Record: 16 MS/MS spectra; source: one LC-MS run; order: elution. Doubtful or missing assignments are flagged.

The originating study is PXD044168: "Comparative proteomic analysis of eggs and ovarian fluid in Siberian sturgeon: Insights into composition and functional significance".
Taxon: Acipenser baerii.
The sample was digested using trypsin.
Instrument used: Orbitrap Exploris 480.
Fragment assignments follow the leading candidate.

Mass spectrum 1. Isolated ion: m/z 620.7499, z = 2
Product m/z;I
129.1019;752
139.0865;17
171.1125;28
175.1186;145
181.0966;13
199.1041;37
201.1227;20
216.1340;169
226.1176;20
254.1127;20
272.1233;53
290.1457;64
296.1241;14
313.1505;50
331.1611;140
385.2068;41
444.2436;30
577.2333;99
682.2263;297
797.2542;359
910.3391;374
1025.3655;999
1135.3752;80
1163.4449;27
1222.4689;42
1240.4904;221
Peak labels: [(175.1186, "y1"), (216.1340, "b2"), (290.1457, "y2"), (313.1505, "b3-18"), (331.1611, "b3"), (444.2436, "b4"), (577.2333, "y9^2"), (682.2263, "y5"), (797.2542, "y6"), (910.3391, "y7"), (1025.3655, "y8"), (1240.4904, "precursor")]
Candidates:
  SKDLN(+0.98)NC(+45.99)EDR [high]
Modifications: deamidation on N5 and methylthio (MMTS) blocking on C7; Measured neutral mass: 1239.485 Da; Order not shown by the fragments: N6-E8

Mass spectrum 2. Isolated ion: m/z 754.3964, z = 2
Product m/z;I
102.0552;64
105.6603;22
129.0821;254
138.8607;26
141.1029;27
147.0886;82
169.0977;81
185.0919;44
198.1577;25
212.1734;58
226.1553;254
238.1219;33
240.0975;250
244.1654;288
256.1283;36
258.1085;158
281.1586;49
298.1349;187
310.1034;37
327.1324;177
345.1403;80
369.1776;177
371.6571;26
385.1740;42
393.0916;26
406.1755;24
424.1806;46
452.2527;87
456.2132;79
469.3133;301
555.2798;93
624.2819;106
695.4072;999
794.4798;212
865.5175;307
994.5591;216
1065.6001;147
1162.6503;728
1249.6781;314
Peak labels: [(102.0552, "a1"), (141.1029, "internal PA-28"), (169.0977, "internal PA"), (185.0919, "internal SP"), (226.1553, "y2-18"), (240.0975, "b2-18"), (244.1654, "y2"), (256.1283, "internal SPA"), (258.1085, "b2"), (327.1324, "b3-18"), (345.1403, "b3"), (369.1776, "internal PAEA"), (385.1740, "internal SPAE"), (424.1806, "b4-18"), (452.2527, "internal PEPK"), (469.3133, "y4"), (695.4072, "y6"), (794.4798, "y7"), (865.5175, "y8"), (994.5591, "y9"), (1065.6001, "y10"), (1162.6503, "y11"), (1249.6781, "y12")]
Candidates:
  EQSPAEAVPEPKPK picked at isotope +1 [high]
Modifications: none; Measured neutral mass: 1506.778 Da (M+1 peak); Order not shown by the fragments: E1-Q2, P9-E10, P11-K12, P13-K14

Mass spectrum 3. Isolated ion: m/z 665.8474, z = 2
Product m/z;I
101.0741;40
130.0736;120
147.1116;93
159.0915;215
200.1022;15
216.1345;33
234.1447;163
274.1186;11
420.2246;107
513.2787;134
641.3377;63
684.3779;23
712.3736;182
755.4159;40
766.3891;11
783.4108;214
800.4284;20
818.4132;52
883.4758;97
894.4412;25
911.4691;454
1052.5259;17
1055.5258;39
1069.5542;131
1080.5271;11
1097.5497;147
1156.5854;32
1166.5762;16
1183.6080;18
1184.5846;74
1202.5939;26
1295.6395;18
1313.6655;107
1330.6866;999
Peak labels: [(147.1116, "y1"), (159.0915, "imm. W"), (200.1022, "internal AQ"), (216.1345, "y2-18"), (234.1447, "y2"), (274.1186, "internal WS"), (420.2246, "y3"), (513.2787, "b4"), (641.3377, "b6"), (684.3779, "a7"), (712.3736, "b7"), (755.4159, "a8"), (766.3891, "b8-17"), (783.4108, "b8"), (818.4132, "y8"), (883.4758, "a9"), (894.4412, "b9-17"), (911.4691, "b9"), (1069.5542, "a10"), (1080.5271, "b10-17"), (1097.5497, "b10"), (1156.5854, "a11"), (1166.5762, "b11-18"), (1184.5846, "b11"), (1330.6866, "precursor")]
Candidates:
  RLQDGAAAQWSK [high]
Modifications: none; Measured neutral mass: 1329.680 Da; Order not shown by the fragments: R1-D4, G5-A6

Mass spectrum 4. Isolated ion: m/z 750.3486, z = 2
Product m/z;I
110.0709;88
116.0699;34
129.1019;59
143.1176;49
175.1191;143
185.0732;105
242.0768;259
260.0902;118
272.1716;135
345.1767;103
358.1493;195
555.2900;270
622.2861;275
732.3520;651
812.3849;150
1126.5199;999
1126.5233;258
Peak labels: [(175.1191, "y1"), (242.0768, "b3-18"), (260.0902, "b3"), (272.1716, "y2"), (555.2900, "y5"), (812.3849, "y8")]
Candidates:
  DSGIPSEGAEPGEPR picked at isotope +2 [fairly high]
Modifications: none; Measured neutral mass: 1498.683 Da (M+2 peak); Order not shown by the fragments: D1-G3, I4-E7, G8-E10, P11-E13

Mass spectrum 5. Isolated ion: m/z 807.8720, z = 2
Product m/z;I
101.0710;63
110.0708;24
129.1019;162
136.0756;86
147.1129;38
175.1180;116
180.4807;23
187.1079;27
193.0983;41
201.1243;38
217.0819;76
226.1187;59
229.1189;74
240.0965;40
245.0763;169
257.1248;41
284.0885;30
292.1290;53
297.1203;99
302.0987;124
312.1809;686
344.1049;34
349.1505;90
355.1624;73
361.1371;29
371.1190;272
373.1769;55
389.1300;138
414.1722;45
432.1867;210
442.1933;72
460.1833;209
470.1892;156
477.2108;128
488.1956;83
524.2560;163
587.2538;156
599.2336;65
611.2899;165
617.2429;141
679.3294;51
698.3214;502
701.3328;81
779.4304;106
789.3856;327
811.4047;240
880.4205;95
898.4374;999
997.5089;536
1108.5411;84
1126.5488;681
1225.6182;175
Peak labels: [(110.0708, "imm. H"), (175.1180, "y1"), (187.1079, "internal SV"), (201.1243, "internal SL"), (217.0819, "a2"), (229.1189, "internal VE"), (245.0763, "b2"), (284.0885, "b3-18"), (302.0987, "b3"), (312.1809, "y2"), (361.1371, "a4"), (371.1190, "b4-18"), (389.1300, "b4"), (470.1892, "b5-18"), (488.1956, "b5"), (524.2560, "y4"), (599.2336, "b6-18"), (611.2899, "y5"), (617.2429, "b6"), (698.3214, "y6"), (811.4047, "y7"), (880.4205, "y8-18"), (898.4374, "y8"), (997.5089, "y9"), (1108.5411, "y10-18"), (1126.5488, "y10"), (1225.6182, "y11")]
Candidates:
  DEGSVEVSLSSPDHR picked at isotope +1 [high]
Modifications: none; Measured neutral mass: 1613.729 Da (M+1 peak); Order not shown by the fragments: D1-E2, P12-D13

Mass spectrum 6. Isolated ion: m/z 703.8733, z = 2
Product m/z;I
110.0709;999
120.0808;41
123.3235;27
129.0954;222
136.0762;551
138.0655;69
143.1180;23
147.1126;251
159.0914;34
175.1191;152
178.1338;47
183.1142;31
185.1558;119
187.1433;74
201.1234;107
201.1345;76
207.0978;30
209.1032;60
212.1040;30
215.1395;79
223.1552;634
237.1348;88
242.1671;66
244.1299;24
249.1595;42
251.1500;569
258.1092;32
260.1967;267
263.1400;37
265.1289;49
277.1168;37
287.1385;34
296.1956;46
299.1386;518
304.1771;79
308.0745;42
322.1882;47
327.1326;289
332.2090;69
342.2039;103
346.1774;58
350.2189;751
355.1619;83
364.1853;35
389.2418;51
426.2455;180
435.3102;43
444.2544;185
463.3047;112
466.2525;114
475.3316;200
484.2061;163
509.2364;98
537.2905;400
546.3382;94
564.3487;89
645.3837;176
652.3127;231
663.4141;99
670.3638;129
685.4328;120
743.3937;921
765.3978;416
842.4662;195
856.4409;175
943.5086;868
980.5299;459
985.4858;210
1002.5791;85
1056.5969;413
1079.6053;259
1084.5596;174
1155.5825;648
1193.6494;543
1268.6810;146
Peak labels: [(110.0709, "imm. H"), (159.0914, "imm. W"), (175.1191, "y1"), (223.1552, "a2"), (251.1500, "b2"), (304.1771, "b3-18"), (322.1882, "b3"), (670.3638, "y6"), (856.4409, "y7"), (985.4858, "y8"), (1084.5596, "y9"), (1155.5825, "y10"), (1268.6810, "y11")]
Candidates:
  HLAVEWGPNNIR picked at isotope +1 [high]
Modifications: none; Measured neutral mass: 1405.732 Da (M+1 peak); Order not shown by the fragments: G7-I11

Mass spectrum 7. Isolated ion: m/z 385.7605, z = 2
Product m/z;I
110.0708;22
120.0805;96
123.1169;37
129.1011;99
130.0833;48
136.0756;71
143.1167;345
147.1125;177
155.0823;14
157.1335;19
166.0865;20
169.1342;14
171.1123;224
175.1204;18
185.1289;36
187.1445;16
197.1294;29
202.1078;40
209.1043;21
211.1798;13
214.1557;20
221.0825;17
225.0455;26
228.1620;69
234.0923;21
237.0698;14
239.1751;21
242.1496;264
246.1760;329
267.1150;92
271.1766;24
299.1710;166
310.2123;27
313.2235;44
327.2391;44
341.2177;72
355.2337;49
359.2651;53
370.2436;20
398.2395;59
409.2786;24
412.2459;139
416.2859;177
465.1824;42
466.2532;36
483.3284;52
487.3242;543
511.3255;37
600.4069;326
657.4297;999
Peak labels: [(129.1011, "y1-18"), (143.1167, "a2"), (147.1125, "y1"), (157.1335, "internal IA-28"), (171.1123, "b2"), (185.1289, "internal IA"), (242.1496, "internal GIA"), (299.1710, "internal GIAG"), (327.2391, "a4"), (341.2177, "internal AGIV"), (355.2337, "b4"), (359.2651, "y3"), (416.2859, "y4"), (487.3242, "y5"), (600.4069, "y6"), (657.4297, "y7")]
Candidates:
  LGIAGIVK [high]
Modifications: none; Measured neutral mass: 769.506 Da; Order not shown by the fragments: I6-V7

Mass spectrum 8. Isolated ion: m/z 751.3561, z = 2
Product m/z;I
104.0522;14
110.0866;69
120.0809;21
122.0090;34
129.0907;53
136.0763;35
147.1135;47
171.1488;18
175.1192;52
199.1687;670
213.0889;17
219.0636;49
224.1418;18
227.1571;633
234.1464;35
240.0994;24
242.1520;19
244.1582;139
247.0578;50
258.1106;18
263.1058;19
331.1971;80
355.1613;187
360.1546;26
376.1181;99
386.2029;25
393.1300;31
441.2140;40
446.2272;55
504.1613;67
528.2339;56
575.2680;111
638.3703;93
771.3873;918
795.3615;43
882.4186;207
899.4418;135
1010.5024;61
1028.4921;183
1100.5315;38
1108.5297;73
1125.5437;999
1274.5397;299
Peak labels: [(147.1135, "y1"), (219.0636, "internal C(+45.99)P-28"), (240.0994, "internal EQ-18"), (247.0578, "internal C(+45.99)P"), (258.1106, "internal EQ"), (331.1971, "y3"), (355.1613, "internal PEQ"), (386.2029, "y7^2"), (441.2140, "y8-18^2"), (446.2272, "y4"), (504.1613, "internal C(+45.99)PEQ"), (528.2339, "internal PVEDS"), (575.2680, "y5"), (771.3873, "y7"), (882.4186, "y8-17"), (899.4418, "y8"), (1028.4921, "y9"), (1108.5297, "y10-17"), (1125.5437, "y10"), (1274.5397, "y11")]
Candidates:
  LLC(+45.99)PEQPVEDSPK picked at isotope +1 [high]
Modifications: methylthio (MMTS) blocking on C3; Measured neutral mass: 1500.698 Da (M+1 peak); Order not shown by the fragments: P7-V8, S11-P12

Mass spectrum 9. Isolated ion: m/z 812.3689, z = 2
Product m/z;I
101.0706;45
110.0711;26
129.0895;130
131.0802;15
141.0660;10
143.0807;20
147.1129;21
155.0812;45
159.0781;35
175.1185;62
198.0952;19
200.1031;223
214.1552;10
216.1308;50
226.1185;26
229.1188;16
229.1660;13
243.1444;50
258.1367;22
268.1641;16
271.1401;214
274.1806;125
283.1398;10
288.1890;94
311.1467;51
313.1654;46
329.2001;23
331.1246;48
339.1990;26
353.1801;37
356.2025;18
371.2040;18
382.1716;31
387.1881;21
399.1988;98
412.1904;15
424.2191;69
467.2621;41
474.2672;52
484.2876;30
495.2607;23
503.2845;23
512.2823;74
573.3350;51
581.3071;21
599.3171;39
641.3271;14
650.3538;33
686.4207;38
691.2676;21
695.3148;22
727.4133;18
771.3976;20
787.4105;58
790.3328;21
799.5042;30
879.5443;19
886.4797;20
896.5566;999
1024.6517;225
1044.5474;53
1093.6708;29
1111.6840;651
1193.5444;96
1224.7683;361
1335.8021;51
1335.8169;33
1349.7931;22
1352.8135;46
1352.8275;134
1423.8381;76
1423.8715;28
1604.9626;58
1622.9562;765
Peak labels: [(101.0706, "imm. Q"), (110.0711, "imm. H"), (131.0802, "a2"), (141.0660, "b2-18"), (147.1129, "y1"), (159.0781, "b2"), (331.1246, "b4"), (387.1881, "y3-17"), (503.2845, "y4"), (650.3538, "y5"), (695.3148, "y12-18^2"), (787.4105, "y6"), (886.4797, "y7"), (1044.5474, "y9"), (1193.5444, "y10")]
Candidates:
  GTGDVC(+45.99)GTVHFVQEK picked at isotope +1 [fairly high]
Modifications: methylthio (MMTS) blocking on C6; Measured neutral mass: 1622.723 Da (M+1 peak); Order not shown by the fragments: G1-T2, G3-D4, G7-T8, V12-E14

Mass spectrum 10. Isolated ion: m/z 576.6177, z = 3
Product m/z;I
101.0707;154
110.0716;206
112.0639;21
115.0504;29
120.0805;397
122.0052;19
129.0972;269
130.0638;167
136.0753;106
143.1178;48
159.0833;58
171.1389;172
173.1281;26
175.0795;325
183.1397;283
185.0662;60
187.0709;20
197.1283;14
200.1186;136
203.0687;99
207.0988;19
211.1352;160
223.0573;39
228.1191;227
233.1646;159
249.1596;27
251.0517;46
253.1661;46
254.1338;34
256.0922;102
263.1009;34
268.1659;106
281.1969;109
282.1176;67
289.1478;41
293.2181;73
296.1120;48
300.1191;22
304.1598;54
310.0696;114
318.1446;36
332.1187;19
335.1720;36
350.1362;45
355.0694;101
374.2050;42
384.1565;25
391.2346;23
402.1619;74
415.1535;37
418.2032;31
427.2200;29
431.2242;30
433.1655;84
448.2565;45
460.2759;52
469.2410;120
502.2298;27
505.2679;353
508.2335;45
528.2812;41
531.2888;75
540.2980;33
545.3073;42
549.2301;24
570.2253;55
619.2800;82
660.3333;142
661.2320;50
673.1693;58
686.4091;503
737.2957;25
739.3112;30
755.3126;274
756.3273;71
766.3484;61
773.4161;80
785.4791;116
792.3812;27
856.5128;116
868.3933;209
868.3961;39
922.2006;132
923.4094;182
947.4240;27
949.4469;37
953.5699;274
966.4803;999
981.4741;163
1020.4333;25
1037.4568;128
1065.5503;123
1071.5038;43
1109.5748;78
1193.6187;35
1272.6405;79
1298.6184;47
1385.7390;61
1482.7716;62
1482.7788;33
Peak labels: [(110.0716, "imm. H"), (120.0805, "imm. F"), (233.1646, "a2"), (304.1598, "y2"), (350.1362, "internal FDS"), (619.2800, "y4"), (739.3112, "y5-17"), (756.3273, "y5"), (949.4469, "y7-17"), (966.4803, "y7"), (1065.5503, "y8"), (1109.5748, "b10")]
Candidates:
  IFDSAQ(+0.98)VPIHWEER [very low]
  IFDSAQVPIHWEER picked at isotope +1 [very low]
Measured neutral mass: 1726.831 Da

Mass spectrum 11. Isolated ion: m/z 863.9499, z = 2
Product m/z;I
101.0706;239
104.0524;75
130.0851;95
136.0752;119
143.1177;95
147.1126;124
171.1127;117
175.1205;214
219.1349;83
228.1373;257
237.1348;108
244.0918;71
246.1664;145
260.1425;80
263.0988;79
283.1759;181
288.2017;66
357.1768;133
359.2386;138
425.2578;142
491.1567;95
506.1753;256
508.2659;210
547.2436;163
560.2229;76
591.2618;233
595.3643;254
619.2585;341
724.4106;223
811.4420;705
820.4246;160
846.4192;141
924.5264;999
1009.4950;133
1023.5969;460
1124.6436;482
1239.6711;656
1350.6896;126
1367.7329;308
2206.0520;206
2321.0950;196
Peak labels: [(101.0706, "imm. Q"), (104.0524, "imm. M"), (143.1177, "a2"), (171.1127, "b2"), (175.1205, "y1"), (228.1373, "b3"), (244.0918, "internal QD"), (288.2017, "y2"), (425.2578, "y3"), (595.3643, "y5"), (724.4106, "y6"), (811.4420, "y7"), (924.5264, "y8"), (1023.5969, "y9"), (1124.6436, "y10"), (1239.6711, "y11"), (1350.6896, "y12-17"), (1367.7329, "y12")]
Candidates:
  LGGMQDTVLSEGLHIR picked at isotope +1 [medium]
  IGGMQDTVLSEGLHIR picked at isotope +1 [very low]
Measured neutral mass: 1725.885 Da (M+1 peak)

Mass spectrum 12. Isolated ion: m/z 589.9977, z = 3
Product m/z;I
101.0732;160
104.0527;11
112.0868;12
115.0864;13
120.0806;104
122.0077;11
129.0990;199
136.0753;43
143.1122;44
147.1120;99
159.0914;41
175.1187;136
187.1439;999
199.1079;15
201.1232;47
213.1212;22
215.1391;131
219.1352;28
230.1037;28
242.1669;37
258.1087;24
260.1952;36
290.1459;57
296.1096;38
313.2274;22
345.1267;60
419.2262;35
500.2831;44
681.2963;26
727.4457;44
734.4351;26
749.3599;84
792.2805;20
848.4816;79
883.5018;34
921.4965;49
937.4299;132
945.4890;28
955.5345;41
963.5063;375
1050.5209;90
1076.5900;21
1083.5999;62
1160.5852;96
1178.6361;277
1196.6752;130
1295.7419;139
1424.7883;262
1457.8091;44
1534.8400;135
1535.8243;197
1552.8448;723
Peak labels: [(112.0868, "imm. R-17"), (175.1187, "y1"), (187.1439, "a2"), (215.1391, "b2"), (258.1087, "internal QE"), (500.2831, "y4"), (955.5345, "y8"), (1083.5999, "y9"), (1196.6752, "y10"), (1295.7419, "y11"), (1424.7883, "y12"), (1534.8400, "y13-18"), (1535.8243, "y13-17"), (1552.8448, "y13")]
Candidates:
  TIQEVLQAVREPVER picked at isotope +1 [high]
Modifications: none; Measured neutral mass: 1766.971 Da (M+1 peak); Order not shown by the fragments: T1-I2, A8-E11, P12-E14

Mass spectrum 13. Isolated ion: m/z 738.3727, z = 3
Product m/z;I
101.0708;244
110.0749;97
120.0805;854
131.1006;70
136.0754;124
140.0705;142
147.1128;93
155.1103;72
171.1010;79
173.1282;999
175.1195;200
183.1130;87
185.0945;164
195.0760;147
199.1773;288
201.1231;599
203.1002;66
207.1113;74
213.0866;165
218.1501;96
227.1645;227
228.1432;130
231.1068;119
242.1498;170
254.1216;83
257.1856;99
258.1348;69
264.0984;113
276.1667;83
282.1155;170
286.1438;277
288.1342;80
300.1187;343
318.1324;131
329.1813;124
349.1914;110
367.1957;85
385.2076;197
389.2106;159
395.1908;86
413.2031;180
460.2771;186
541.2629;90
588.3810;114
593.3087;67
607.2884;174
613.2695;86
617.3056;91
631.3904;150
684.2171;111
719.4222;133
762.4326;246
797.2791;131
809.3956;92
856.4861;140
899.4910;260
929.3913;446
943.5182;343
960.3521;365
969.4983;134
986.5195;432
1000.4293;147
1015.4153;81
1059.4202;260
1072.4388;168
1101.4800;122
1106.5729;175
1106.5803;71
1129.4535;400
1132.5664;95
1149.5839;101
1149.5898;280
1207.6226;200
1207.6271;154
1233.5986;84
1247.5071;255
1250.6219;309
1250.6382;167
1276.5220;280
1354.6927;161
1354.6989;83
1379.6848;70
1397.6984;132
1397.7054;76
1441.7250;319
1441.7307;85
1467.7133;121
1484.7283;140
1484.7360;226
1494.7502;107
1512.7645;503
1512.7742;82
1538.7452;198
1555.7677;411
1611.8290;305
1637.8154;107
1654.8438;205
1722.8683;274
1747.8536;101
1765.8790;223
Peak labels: [(101.0708, "imm. Q"), (120.0805, "imm. F"), (136.0754, "imm. Y"), (175.1195, "y1"), (203.1002, "a2"), (213.0866, "b2-18"), (276.1667, "y2"), (300.1187, "b3-18"), (318.1324, "b3"), (329.1813, "internal SLQ"), (413.2031, "b4-18"), (541.2629, "b5-18"), (617.3056, "y10-17^2"), (631.3904, "y5"), (762.4326, "y6"), (899.4910, "y7"), (969.4983, "y8-17"), (986.5195, "y8"), (1132.5664, "y9-17"), (1149.5839, "y9"), (1233.5986, "y10-17"), (1250.6382, "y10"), (1379.6848, "y11-18"), (1397.6984, "y11"), (1467.7133, "y12-17"), (1484.7283, "y12"), (1538.7452, "y13-17"), (1555.7677, "y13"), (1637.8154, "y14-17"), (1654.8438, "y14"), (1765.8790, "y15-17")]
Candidates:
  ETSLQVASFTYSHMK(+43.01)ALTR [fairly high]
Modifications: carbamylation on K15; Measured neutral mass: 2212.096 Da; Order not shown by the fragments: E1-S3, L4-Q5, K15-L17

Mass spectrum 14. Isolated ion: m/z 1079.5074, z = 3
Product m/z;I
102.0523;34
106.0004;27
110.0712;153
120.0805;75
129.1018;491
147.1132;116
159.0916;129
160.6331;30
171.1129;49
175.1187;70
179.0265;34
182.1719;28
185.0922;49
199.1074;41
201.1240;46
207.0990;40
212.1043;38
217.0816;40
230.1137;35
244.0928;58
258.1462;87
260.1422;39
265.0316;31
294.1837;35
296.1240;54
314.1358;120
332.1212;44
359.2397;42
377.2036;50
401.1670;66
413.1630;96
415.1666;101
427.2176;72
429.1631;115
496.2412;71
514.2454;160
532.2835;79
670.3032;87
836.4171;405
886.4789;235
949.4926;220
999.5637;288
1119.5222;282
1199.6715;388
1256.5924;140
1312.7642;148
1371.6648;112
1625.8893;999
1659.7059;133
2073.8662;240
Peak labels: [(110.0712, "imm. H"), (120.0805, "imm. F"), (129.1018, "y1-18"), (147.1132, "y1"), (258.1462, "y2-18"), (265.0316, "b2"), (377.2036, "y3"), (415.1666, "internal PMAD"), (836.4171, "y8"), (949.4926, "y9"), (1659.7059, "b15"), (2073.8662, "b19")]
Candidates:
  DC(+45.99)FIIYQGHHGDVGAPMADVILPGAAYTEK picked at isotope +2 [low]
Measured neutral mass: 3235.500 Da (M+2 peak)

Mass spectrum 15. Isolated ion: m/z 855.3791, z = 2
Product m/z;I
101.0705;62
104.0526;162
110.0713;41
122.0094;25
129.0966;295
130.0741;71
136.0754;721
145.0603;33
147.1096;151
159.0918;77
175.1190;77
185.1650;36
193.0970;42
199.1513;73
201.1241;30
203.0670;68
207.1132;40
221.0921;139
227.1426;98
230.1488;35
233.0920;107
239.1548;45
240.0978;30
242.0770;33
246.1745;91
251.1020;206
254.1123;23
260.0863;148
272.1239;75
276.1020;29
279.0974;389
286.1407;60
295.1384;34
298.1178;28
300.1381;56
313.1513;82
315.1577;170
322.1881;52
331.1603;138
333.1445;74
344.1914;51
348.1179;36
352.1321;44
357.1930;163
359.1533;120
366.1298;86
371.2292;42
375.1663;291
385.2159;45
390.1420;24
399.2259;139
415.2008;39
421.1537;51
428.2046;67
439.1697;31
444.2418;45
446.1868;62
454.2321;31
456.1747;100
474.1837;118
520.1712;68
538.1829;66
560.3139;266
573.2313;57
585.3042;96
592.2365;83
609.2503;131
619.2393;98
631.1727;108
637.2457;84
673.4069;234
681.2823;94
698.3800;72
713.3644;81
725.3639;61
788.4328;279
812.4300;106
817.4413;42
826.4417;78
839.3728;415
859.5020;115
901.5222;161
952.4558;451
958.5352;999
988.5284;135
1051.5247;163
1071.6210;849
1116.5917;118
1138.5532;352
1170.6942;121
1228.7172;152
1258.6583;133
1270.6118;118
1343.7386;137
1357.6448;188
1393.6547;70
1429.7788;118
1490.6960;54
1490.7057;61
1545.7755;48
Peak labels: [(104.0526, "imm. M"), (136.0754, "imm. Y"), (175.1190, "y1"), (193.0970, "a2"), (221.0921, "b2"), (276.1020, "internal GMS"), (322.1881, "y2"), (352.1321, "b3"), (421.1537, "b4-18"), (439.1697, "b4"), (839.3728, "y7"), (952.4558, "y8"), (1051.5247, "y9"), (1138.5532, "y10")]
Candidates:
  YGMSMSVLGMAEEFR picked at isotope +2 [high]
Modifications: none; Measured neutral mass: 1708.744 Da (M+2 peak); Order not shown by the fragments: Y1-G2, G9-E13

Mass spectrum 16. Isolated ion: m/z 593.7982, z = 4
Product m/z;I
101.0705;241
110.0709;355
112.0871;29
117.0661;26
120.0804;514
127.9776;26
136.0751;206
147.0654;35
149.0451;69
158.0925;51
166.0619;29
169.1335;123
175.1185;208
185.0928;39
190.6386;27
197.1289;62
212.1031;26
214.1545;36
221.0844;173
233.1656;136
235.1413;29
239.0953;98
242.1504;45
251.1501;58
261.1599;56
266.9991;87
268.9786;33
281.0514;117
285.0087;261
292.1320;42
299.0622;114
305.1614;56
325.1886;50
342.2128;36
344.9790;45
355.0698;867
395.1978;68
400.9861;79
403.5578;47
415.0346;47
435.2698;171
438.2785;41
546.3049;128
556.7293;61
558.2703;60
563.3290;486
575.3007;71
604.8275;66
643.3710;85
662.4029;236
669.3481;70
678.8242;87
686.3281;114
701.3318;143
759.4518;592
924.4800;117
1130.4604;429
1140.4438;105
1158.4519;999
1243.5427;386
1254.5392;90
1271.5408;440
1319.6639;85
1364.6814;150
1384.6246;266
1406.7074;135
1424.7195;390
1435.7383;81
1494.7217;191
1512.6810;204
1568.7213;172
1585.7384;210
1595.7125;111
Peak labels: [(101.0705, "imm. Q"), (110.0709, "imm. H"), (112.0871, "imm. R-17"), (117.0661, "a2"), (120.0804, "imm. F"), (136.0751, "imm. Y"), (158.0925, "y1-17"), (169.1335, "internal PV-28"), (175.1185, "y1"), (197.1289, "internal PV"), (214.1545, "internal LQ-28"), (233.1656, "internal LF-28"), (242.1504, "internal LQ"), (251.1501, "internal LH"), (261.1599, "internal LF"), (292.1320, "internal YQ"), (305.1614, "y2-17"), (325.1886, "internal PVQ"), (395.1978, "b4"), (435.2698, "y3"), (546.3049, "y4-17"), (558.2703, "b5"), (563.3290, "y4"), (662.4029, "y5"), (686.3281, "b6"), (759.4518, "y6"), (1130.4604, "a10"), (1140.4438, "b10-18"), (1158.4519, "b10"), (1243.5427, "a11"), (1271.5408, "b11"), (1364.6814, "y11-17"), (1384.6246, "b12"), (1512.6810, "b13"), (1595.7125, "b14-18")]
Candidates:
  GSLHYQFASELLQTPVQLFR plus a calcium ion in place of two protons (+37.947 Da), site not determined [fairly high]
Measured neutral mass: 2371.164 Da